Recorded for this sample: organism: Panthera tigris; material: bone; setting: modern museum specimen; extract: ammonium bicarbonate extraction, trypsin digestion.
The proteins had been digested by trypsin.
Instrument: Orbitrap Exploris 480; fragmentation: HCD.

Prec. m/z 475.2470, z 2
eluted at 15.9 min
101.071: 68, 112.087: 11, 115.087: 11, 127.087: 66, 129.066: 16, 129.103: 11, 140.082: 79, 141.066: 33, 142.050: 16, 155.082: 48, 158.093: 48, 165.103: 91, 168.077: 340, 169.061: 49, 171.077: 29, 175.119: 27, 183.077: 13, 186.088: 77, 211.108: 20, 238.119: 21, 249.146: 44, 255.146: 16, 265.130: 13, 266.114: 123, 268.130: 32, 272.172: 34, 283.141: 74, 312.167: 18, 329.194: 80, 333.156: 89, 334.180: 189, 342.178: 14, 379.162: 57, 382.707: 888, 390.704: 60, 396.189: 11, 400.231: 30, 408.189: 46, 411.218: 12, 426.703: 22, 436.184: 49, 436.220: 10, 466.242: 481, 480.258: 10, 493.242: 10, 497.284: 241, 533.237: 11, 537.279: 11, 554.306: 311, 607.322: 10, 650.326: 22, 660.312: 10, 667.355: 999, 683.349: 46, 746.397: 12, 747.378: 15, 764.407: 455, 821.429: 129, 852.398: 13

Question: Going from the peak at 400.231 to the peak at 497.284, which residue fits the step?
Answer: Observed 97.053, residue mass 97.053, matched to proline (P).

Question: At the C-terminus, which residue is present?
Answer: That is arginine (R).

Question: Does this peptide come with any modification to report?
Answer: Yes - oxidation on P4.

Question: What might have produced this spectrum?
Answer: {"QGPP(+15.99)GPPGAR": 0.90}

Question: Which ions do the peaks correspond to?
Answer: 101.071 a1, 112.087 imm. R-NH3, 127.087 GP-CO internal, 129.066 GA internal, 155.082 GP internal, 158.093 a2, 168.077 b2-H2O, 169.061 b2-NH3, 171.077 P(+15.99)G internal, 175.119 y1, 186.088 b2, 211.108 PP(+15.99) internal, 249.146 y5²⁺, 255.146 a3, 265.130 b3-H2O, 266.114 b3-NH3, 268.130 GPP(+15.99) internal, 283.141 b3, 334.180 y7²⁺, 379.162 b4-NH3, 382.707 y8²⁺, 396.189 b4, 400.231 y4, 411.218 y9²⁺, 436.184 b5-NH3, 466.242 precursor-H2O²⁺, 480.258 y5-NH3, 493.242 P(+15.99)GPPGA internal, 497.284 y5, 533.237 b6-NH3, 537.279 y6-NH3, 554.306 y6, 650.326 y7-NH3, 667.355 y7, 747.378 y8-NH3, 764.407 y8, 821.429 y9

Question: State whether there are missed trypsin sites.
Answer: None were missed.

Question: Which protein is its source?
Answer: Collagen type IV alpha 4 chain (COL4A4, A0A8C8Y519, Panthera leo), residues 1354 to 1363; the same sequence is also encoded elsewhere (other genes: 1).

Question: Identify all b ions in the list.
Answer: b2, b3 and b4.